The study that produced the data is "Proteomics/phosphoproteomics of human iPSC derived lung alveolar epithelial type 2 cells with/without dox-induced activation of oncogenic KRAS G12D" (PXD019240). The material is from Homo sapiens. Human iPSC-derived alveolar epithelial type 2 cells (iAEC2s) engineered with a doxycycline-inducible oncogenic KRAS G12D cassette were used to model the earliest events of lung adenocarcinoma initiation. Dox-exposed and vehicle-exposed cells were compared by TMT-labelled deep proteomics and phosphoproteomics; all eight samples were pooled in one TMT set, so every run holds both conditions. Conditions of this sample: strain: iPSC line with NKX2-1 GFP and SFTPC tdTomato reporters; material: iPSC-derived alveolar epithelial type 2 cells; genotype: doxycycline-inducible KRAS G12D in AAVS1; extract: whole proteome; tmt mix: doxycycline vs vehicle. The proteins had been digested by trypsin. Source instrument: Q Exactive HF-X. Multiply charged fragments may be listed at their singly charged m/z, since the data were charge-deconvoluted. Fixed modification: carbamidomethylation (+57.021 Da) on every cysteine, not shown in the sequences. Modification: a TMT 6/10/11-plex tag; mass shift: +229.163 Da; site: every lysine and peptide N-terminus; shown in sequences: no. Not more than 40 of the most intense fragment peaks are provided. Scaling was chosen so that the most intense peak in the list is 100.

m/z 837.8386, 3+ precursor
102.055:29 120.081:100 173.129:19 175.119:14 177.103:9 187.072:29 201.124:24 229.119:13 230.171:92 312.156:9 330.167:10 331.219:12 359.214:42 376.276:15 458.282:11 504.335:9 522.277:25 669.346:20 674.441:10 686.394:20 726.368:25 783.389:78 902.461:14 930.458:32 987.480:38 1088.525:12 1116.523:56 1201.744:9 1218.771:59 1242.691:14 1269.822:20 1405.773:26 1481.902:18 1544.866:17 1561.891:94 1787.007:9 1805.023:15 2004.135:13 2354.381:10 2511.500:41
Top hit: EVIDLLKPDQVEGIQK - near certain, 99%
Formula: C105[13C]12H198N23[15N]3O33
Precursor error: +0.5 ppm
Protein's organism: Homo sapiens
Ions assigned: 376.28 = y1 +K, 504.34 = y2 +Q, 674.44 = y4 +GI, 1242.69 = y9, 359.21 = b1 +E, 458.28 = b2 +V, 686.39 = b4 +ID, 1269.82 = b7 +LLK, 1481.90 = b9 +PD, 331.22 = a1, 2511.50 = precursor, 102.06 = imm(E), 230.17 = cleaved tag